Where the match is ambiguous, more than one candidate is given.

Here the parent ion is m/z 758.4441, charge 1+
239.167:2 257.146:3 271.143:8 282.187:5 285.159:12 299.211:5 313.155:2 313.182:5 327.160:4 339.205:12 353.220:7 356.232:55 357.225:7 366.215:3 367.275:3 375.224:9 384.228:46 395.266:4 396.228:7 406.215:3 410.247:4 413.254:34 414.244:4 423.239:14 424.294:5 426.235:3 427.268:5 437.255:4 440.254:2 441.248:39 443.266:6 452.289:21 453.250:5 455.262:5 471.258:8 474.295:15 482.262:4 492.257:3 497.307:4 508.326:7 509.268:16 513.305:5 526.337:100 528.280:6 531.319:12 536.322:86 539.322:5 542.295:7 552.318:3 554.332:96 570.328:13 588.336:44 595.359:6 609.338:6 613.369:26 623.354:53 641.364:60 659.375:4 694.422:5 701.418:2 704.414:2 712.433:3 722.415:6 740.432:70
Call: GLGGVGLSV
Confidence: very strong, 99%
Other contenders: nothing close
Modified residues: none
Molecular formula: C33H59N9O11
Theoretical neutral mass: 757.4334 Da
Backbone bonds with an ion: 8 of 8
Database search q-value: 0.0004
Observed mass: 757.437 Da
Stretches of unproven order: none
Explained peaks:
ion	m/z
y4	375.224
y5 +V	474.295
y6 +G	531.319
y7 +G	588.336
y8 +L	701.418
b4	285.159
b5 +V	384.228
b6 +G	441.248
b7 +L	554.332
b8 +S	641.364
y6-H2O	513.305
y7-H2O	570.328
b5-H2O	366.215
b6-H2O	423.239
b7-H2O	536.322
b8-H2O	623.354
a5	356.232
a6	413.254
a7	526.337
a8	613.369
precursor-H2O	740.432
internal GGVG	271.143

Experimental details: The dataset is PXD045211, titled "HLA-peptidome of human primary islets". The sample analysed here came from Homo sapiens. Sample details: material: pancreatic islets; clinical group: non-diabetic donor; treatment: none (untreated); extract: HLA class I-bound peptides (W6/32 immunoprecipitation). Undigested sample; no protease applied. Acquisition instrument: timsTOF SCP.